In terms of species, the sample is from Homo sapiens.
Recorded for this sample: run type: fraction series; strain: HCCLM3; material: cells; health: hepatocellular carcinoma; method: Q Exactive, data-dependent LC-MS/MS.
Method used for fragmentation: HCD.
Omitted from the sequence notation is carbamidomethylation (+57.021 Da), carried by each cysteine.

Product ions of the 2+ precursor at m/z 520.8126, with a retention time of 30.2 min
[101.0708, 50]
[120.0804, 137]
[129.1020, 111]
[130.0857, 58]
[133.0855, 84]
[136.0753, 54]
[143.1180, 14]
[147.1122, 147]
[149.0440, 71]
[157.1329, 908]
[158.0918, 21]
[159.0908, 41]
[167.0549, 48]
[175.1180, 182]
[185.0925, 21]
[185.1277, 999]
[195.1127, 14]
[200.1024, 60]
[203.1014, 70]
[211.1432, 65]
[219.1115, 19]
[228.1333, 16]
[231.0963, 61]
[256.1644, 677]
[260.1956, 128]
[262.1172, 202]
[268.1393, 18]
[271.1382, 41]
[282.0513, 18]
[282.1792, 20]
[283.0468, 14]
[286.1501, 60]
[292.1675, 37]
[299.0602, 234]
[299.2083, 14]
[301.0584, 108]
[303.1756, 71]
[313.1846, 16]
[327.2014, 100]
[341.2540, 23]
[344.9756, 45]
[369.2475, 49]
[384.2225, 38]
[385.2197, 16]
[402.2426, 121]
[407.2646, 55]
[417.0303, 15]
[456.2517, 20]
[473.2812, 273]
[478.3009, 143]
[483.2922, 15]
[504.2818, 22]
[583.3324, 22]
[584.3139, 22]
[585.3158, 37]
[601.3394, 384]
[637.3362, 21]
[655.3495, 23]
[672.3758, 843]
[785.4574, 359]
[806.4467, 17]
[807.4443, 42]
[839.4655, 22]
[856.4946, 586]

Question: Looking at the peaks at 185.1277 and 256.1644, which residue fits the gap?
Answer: The gap is 71.0367, which matches alanine (A), residue mass 71.0371.

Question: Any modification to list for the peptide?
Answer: No modification to report.

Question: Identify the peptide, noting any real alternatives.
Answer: ALALAQAVQR
Certainty: 0.99

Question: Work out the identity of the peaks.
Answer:
imm. Q	101.0708
a2	157.1329
y1-NH3	158.0918
y1	175.1180
b2	185.1277
int AQ	200.1024
int VQ	228.1333
b3	256.1644
int AQA	271.1382
y2-NH3	286.1501
y2	303.1756
int LAQ	313.1846
a4	341.2540
b4	369.2475
int ALAQ	384.2225
y3-NH3	385.2197
y3	402.2426
y4-NH3	456.2517
y4	473.2812
y5-NH3	584.3139
y5	601.3394
y6-NH3	655.3495
y6	672.3758
y7	785.4574
y8-NH3	839.4655
y8	856.4946

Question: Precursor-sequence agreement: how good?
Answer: Theoretical m/z = 520.8142, thus error = -3.1 ppm.